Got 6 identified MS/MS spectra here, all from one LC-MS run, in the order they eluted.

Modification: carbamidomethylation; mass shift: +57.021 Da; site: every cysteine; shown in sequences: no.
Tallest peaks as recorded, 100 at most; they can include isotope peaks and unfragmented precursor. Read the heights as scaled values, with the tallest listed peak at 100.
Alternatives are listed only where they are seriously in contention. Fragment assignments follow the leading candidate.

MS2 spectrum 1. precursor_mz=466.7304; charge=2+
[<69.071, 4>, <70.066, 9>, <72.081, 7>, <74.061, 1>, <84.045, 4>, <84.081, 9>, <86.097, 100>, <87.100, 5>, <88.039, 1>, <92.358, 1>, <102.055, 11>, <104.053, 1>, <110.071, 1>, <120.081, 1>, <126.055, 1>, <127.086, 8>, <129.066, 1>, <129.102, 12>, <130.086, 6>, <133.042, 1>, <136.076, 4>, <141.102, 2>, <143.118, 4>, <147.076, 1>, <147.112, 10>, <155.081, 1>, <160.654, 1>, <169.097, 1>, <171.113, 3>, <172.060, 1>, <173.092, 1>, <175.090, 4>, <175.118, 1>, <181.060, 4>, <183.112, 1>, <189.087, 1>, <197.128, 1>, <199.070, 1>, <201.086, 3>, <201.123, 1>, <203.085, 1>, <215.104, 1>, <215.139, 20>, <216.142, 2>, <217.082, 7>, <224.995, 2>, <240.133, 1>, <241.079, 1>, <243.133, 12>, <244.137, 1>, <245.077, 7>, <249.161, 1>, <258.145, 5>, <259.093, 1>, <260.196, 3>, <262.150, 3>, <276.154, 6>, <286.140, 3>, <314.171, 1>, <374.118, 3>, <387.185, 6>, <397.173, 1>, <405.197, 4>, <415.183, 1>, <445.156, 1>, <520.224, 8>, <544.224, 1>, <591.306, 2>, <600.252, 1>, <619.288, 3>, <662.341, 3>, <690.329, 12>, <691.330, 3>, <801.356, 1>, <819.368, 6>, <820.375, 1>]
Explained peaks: 147.112 [y1+], 276.154 [y2+], 405.197 [y3+], 520.224 [y4+], 619.288 [y5+], 690.329 [y6+], 819.368 [y7+], 243.133 [b2+], 314.171 [b3+], 129.102 [y1-H2O+], 130.086 [y1-NH3+], 258.145 [y2-H2O+], 387.185 [y3-H2O+], 801.356 [y7-H2O+], 215.139 [a2+], 143.118 [internal AV-CO], 171.113 [internal AV], 173.092 [internal EA-CO], 201.086 [internal EA], 215.104 [internal VD], 217.082 [internal DE-CO], 241.079 [internal EE-H2O], 245.077 [internal DE], 259.093 [internal EE], 286.140 [internal AVD], 374.118 [internal DEE], 415.183 [internal EAVD], 72.081 [immonium V], 84.045 [immonium E-H2O], 84.081 [immonium K-NH3], 86.097 [immonium L/I], 88.039 [immonium D], 102.055 [immonium E], 87.100 [immonium L/I 13C], 216.142 [a2+ 13C], 244.137 [b2+ 13C], 691.330 [y6+ 13C], 820.375 [y7+ 13C]
Hits:
1. IEAVDEEK, confident
Modifications: none
Bond coverage: 7 of 7

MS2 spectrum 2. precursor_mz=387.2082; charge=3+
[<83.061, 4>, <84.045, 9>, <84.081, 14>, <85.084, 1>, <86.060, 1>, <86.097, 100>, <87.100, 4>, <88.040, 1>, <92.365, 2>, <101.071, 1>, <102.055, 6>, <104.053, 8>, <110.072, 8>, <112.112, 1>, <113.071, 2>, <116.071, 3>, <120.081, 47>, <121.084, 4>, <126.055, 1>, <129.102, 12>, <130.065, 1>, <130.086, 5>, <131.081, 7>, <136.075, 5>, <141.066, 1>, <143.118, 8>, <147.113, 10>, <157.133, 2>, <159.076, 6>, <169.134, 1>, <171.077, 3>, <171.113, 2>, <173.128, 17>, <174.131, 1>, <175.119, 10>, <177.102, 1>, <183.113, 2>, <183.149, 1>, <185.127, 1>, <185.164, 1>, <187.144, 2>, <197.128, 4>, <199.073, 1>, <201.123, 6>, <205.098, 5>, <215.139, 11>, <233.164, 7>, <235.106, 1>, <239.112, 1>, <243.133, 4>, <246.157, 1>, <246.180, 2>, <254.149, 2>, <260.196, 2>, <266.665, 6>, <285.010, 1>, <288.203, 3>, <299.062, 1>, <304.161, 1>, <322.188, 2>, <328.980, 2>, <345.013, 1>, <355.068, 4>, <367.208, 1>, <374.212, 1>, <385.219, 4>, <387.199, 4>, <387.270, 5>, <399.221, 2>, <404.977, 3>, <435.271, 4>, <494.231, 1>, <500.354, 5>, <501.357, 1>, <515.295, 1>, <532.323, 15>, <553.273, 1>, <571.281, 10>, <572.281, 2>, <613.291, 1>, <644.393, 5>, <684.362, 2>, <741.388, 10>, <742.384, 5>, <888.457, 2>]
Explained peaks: 147.113 [y1+], 385.219 [y3+], 571.281 [y5+], 684.362 [y6+], 741.388 [y7+], 888.457 [y8+], 159.076 [b2+], 129.102 [y1-H2O+], 130.086 [y1-NH3+], 116.071 [y2-NH3++], 367.208 [y3-H2O+], 553.273 [y5-H2O+], 141.066 [b2-H2O+], 254.149 [b3-H2O+], 131.081 [a2+], 143.118 [internal GL-CO], 171.113 [internal GL], 173.128 [internal SL-CO], 177.102 [internal FG-CO], 183.113 [internal SL-H2O], 201.123 [internal SL], 205.098 [internal FG], 239.112 [internal HT], 84.045 [immonium E-H2O], 84.081 [immonium K-NH3], 86.097 [immonium L/I], 102.055 [immonium E], 110.072 [immonium H], 120.081 [immonium F], 85.084 [immonium K-NH3 13C], 87.100 [immonium L/I 13C], 121.084 [immonium F 13C], 174.131 [internal SL-CO 13C], 572.281 [y5+ 13C]
Hits:
1. ASLFGLGEHTK, confident
Modifications: none
Bond coverage: 7 of 10

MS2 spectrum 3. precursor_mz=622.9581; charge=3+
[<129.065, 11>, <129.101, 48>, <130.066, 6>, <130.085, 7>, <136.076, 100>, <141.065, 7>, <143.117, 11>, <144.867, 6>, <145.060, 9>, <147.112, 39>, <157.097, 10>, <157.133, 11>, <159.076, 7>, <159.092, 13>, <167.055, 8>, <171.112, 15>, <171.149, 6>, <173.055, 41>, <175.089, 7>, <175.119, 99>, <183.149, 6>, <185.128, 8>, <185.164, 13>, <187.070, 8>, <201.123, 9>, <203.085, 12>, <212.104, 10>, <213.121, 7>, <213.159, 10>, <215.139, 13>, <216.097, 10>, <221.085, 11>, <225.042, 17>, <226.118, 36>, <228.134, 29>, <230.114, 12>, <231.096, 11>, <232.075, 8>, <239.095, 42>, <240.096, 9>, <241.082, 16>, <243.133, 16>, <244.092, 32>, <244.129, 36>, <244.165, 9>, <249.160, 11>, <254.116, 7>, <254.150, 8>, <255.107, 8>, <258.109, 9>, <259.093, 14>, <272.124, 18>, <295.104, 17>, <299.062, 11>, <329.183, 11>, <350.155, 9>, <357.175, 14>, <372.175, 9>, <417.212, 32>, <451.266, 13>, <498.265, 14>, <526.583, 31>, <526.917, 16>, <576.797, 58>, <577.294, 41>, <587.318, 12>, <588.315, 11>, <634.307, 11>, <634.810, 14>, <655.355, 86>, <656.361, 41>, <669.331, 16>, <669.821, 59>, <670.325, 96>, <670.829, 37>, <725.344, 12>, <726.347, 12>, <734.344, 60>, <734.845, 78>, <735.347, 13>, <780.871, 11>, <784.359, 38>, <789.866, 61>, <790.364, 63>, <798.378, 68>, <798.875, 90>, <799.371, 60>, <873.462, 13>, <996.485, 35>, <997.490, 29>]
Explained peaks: 175.119 [y1+], 451.266 [y3+], 655.355 [y5+], 996.485 [y8+], 576.797 [y9++], 634.307 [y10++], 669.821 [y11++], 734.344 [y12++], 798.378 [y13++], 173.055 [b2+], 272.124 [b3+], 725.344 [y12-H2O++], 789.866 [y13-NH3++], 254.116 [b3-H2O+], 145.060 [a2+], 244.129 [a3+], 129.101 [internal GV-CO], 157.097 [internal GV], 159.076 [internal AD-CO], 187.070 [internal AD], 228.134 [internal VQ], 230.114 [internal QE-CO], 240.096 [internal QE-H2O], 258.109 [internal QE], 357.175 [internal VQE], 136.076 [immonium Y], 577.294 [y9++ 13C], 634.810 [y10++ 13C], 656.361 [y5+ 13C], 670.325 [y11++ 13C], 670.829 [y11++ 13C2], 734.845 [y12++ 13C], 735.347 [y12++ 13C2], 790.364 [y13-NH3++ 13C], 798.875 [y13++ 13C], 799.371 [y13++ 13C2], 997.490 [y8+ 13C]
Hits:
1. DGVQEADRPEDGFYIR, confident
Modifications: none
Bond coverage: 10 of 15
Probably mixed in: MAFLDGNPPER (2+), giving 203.085 [b2+], 350.155 [b3+], 498.265 [y4+], 669.331 [y6+], 784.359 [y7+]

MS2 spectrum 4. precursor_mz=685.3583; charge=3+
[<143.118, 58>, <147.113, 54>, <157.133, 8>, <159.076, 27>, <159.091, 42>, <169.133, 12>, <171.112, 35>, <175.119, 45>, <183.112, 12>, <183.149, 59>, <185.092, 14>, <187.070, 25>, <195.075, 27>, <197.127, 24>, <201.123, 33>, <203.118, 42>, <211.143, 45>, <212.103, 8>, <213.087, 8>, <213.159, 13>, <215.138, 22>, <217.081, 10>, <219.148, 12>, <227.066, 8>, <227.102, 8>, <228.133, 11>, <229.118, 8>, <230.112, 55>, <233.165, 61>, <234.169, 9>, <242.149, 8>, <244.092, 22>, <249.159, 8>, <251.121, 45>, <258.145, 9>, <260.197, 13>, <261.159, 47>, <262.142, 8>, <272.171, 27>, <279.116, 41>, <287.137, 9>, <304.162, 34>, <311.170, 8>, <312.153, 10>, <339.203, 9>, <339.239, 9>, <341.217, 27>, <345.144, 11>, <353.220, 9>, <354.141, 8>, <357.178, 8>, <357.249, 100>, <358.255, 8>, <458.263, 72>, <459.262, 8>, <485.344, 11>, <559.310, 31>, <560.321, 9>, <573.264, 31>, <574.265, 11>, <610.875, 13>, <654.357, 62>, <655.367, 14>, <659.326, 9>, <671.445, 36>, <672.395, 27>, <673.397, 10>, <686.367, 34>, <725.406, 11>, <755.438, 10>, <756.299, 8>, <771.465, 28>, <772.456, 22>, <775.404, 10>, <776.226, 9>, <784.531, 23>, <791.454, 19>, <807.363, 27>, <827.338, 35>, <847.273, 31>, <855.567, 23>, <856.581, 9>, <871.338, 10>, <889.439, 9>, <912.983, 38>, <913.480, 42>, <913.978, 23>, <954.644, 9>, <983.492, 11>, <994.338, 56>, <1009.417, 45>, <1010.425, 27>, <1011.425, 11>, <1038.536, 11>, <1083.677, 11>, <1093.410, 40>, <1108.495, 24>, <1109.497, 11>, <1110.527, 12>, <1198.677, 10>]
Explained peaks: 147.113 [y1+], 260.197 [y2+], 357.249 [y3+], 485.344 [y4+], 671.445 [y6+], 784.531 [y7+], 855.567 [y8+], 954.644 [y9+], 1083.677 [y10+], 610.875 [y11++], 912.983 [y16++], 230.112 [b2+], 345.144 [b3+], 339.239 [y3-H2O+], 212.103 [b2-H2O+], 213.087 [b2-NH3+], 354.141 [internal SHE], 159.091 [immonium W], 358.255 [y3+ 13C], 913.480 [y16++ 13C], 913.978 [y16++ 13C2]
Hits:
1. TQDESWSHEVAISVKPLK, confident
Modifications: none
Bond coverage: 12 of 17

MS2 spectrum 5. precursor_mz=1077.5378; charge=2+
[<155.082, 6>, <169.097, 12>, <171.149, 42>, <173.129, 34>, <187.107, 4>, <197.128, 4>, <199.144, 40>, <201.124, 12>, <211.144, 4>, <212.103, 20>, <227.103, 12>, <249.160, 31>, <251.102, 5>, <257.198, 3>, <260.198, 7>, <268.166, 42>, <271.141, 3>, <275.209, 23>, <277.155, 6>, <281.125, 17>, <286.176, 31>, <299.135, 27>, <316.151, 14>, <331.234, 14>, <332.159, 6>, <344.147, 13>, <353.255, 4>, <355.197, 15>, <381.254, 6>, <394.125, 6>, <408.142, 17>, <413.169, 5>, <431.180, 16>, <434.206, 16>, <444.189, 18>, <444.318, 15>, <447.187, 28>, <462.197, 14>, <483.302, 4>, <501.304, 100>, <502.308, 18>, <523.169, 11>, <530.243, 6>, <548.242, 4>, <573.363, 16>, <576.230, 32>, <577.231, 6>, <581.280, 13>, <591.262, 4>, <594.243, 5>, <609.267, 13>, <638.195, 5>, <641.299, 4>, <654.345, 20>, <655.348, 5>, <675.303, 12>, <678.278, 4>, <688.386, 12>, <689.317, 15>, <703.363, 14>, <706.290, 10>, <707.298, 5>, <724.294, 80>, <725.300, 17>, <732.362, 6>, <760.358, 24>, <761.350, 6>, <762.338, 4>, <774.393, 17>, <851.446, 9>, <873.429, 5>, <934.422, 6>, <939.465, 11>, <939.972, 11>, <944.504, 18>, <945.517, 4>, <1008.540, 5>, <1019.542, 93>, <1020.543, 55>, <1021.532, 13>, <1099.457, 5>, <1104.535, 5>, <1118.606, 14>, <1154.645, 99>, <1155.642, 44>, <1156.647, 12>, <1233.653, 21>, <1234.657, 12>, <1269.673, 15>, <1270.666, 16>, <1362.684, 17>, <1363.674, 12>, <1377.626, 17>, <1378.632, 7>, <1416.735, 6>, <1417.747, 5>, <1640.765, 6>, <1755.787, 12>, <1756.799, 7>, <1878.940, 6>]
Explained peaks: 275.209 [y2+], 501.304 [y4+], 703.363 [y6+], 774.393 [y7+], 944.504 [y9+], 1154.645 [y11+], 1269.673 [y12+], 1416.735 [y13+], 939.465 [y18++], 277.155 [b2+], 257.198 [y2-H2O+], 1362.684 [b13-H2O+], 249.160 [a2+], 212.103 [internal PGG], 268.166 [internal PLG], 299.135 [internal PGGS], 355.197 [internal PEK], 462.197 [internal PGGSY], 609.267 [internal PGGSYF], 502.308 [y4+ 13C], 939.972 [y18++ 13C], 1155.642 [y11+ 13C], 1156.647 [y11+ 13C2], 1270.666 [y12+ 13C], 1417.747 [y13+ 13C]
Hits:
1. LYPGGSYFDPLGLASDPEKK, fairly confident
Modifications: none
Bond coverage: 9 of 19
Probably mixed in: VVSIDDYEDVPAYDELALK (2+), giving 199.144 [b2+], 260.198 [y2+], 286.176 [b3+], 331.234 [y3+], 444.318 [y4+], 573.363 [y5+], 688.386 [y6+], 1019.542 [y9+], 1118.606 [y10+], 1640.765 [y14+], 1755.787 [y15+]

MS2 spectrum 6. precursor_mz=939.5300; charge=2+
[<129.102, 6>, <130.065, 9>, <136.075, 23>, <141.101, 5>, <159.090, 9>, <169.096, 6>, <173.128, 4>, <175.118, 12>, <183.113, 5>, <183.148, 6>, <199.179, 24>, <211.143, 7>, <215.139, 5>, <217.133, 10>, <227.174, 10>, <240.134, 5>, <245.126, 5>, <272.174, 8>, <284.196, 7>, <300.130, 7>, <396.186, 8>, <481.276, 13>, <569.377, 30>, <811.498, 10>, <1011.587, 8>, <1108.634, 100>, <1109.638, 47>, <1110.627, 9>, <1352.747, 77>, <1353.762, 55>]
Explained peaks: 175.118 [y1+], 569.377 [y5+], 811.498 [y7+], 1011.587 [y9+], 1108.634 [y10+], 1352.747 [y12+], 227.174 [b2+], 284.196 [b3+], 199.179 [a2+], 141.101 [internal PA-CO], 169.096 [internal PA], 183.148 [internal PL-CO], 211.143 [internal PL], 217.133 [internal PF-CO], 245.126 [internal PF], 300.130 [internal GAGN], 1109.638 [y10+ 13C], 1353.762 [y12+ 13C]
Hits:
1. LIGAGNPFPAEIEAPLLR, fairly confident
Modifications: none
Bond coverage: 8 of 17

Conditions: Taxon: Glycine max. The sample: material: leaf; setting: growth chamber, vermiculite; time: 28 days after planting. Enzyme used for proteolysis: trypsin. Mass spectrometer: Q Exactive HF.